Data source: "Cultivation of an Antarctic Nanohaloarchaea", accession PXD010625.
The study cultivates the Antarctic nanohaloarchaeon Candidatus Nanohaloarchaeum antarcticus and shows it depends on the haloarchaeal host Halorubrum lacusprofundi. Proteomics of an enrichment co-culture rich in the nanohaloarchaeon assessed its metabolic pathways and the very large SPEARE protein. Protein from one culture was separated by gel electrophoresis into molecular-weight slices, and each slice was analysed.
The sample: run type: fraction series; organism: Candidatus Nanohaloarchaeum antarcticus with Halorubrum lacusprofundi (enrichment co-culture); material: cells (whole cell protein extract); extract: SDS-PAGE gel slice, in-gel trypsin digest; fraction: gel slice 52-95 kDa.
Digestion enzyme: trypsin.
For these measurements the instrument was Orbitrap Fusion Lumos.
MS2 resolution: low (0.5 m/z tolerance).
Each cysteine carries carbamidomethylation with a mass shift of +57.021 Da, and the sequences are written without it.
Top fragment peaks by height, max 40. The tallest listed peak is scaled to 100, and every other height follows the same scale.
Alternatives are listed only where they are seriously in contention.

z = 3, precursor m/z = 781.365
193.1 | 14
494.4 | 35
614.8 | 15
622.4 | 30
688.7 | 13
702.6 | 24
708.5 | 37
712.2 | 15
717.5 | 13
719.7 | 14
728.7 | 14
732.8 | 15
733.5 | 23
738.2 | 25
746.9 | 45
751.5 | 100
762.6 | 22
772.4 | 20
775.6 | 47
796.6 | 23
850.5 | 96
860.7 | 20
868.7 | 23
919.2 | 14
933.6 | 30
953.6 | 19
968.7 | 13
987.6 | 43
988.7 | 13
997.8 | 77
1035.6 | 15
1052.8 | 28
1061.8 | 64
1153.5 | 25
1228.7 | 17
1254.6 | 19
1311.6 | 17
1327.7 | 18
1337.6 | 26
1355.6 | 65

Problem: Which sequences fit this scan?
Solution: GYQEEGRFGETTHVEANYVR
Match confidence: secure, 99%

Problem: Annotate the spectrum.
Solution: y5 622.4, y6 751.5, y7 850.5, y8 987.6, y8 2+ 494.4, y12 2+ 688.7, y15 2+ 868.7, y17 2+ 997.8, y18 2+ 1061.8, y18 3+ 708.5, b10 1153.5, b11 1254.6, b12 1355.6, b13 2+ 746.9, b14 2+ 796.6, b17 2+ 953.6, y6-H2O 733.5, y18-H2O 2+ 1052.8, b12-H2O 1337.6, b13-H2O 2+ 738.2, a2 193.1, parent-H2O 3+ 775.6, y8 isotope 988.7